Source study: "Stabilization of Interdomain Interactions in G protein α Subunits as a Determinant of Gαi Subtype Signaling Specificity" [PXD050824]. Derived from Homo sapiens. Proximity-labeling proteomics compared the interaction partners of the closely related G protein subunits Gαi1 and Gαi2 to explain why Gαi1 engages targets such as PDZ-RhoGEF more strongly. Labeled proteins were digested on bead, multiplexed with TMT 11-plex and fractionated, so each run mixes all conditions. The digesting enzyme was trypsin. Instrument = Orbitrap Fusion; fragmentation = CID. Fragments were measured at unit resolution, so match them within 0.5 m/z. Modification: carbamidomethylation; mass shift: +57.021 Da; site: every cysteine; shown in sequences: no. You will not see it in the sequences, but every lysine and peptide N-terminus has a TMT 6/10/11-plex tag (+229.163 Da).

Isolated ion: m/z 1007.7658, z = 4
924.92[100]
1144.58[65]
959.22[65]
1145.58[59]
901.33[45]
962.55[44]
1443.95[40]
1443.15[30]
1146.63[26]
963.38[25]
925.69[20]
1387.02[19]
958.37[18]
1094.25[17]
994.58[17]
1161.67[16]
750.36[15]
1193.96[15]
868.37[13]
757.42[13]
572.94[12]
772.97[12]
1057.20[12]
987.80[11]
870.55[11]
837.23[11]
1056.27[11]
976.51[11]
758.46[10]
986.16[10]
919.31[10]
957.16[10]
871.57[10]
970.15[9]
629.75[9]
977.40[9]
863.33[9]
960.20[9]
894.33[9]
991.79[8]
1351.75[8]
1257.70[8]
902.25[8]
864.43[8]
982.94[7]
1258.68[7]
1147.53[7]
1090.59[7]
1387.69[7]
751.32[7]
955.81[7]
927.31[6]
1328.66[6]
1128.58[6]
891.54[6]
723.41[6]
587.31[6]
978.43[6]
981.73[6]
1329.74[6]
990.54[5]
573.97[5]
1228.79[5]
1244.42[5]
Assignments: {"y6": 750.36, "y7 +L": 863.33, "y8 +L": 976.51, "y10 +PA": 1144.58, "y10²⁺": 572.94, "y11 +L": 1257.70, "y12 +A": 1328.66, "y18²⁺": 959.22, "y20²⁺ +VP": 1057.20, "b6": 901.33, "b10²⁺": 837.23, "b22²⁺": 1443.15, "b7²⁺ or y11²⁺": 629.75, "y8-H2O or b12²⁺": 958.37, "y6 13C": 751.32, "b6 13C": 902.25, "y10 13C": 1145.58, "y12 13C": 1329.74}
Peptide call: AQEDDLKWVEENVPSSVTDVALPALLDSDEER
Match probability: 90%
Mods: only the fixed ones
Molecular formula: C169[13C]8H281N41[15N]2O63
Explained intensity: 39%
Cleavages seen: 10 of 31
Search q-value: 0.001
Precursor neutral mass: 4027.034 Da
Order not shown by the fragments: A1-L6, K7-E10, E11-N12, V13-P14, S15-V20, P23-A24, D27-R32